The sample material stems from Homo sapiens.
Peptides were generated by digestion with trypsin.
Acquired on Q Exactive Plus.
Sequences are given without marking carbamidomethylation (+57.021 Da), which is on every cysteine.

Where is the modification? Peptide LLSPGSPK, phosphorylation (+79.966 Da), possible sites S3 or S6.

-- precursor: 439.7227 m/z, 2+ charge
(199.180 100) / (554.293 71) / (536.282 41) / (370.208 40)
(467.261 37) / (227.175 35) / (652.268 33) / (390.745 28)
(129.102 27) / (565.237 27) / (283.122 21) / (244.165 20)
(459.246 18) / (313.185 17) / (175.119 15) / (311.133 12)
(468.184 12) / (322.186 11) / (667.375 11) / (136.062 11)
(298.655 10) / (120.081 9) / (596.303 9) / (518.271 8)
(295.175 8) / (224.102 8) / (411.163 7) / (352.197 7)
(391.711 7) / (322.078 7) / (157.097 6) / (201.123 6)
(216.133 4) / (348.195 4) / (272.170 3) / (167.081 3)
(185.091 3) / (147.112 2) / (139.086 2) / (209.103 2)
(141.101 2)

The answer is S6, corresponding to LLSPGS[Phospho]PK. Take y5^2 at 283.122, y4 at 468.184 and y5 at 565.237: this evidence fits S6 and not S3.

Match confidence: 0.99
Annotated peaks: a2 199.180 | y6-98 554.293 | y4-98 370.208 | y5-98 467.261 | b2 227.175 | y6 652.268 | y1-18 129.102 | y5 565.237 | y5^2 283.122 | y2 244.165 | y3-98 313.185 | y4 468.184 | y7-98 667.375 | y3 411.163 | PGS[Phospho] internal 322.078 | SP-28 internal 157.097 | LS internal 201.123 | SP-18 internal 167.081 | SP internal 185.091 | y1 147.112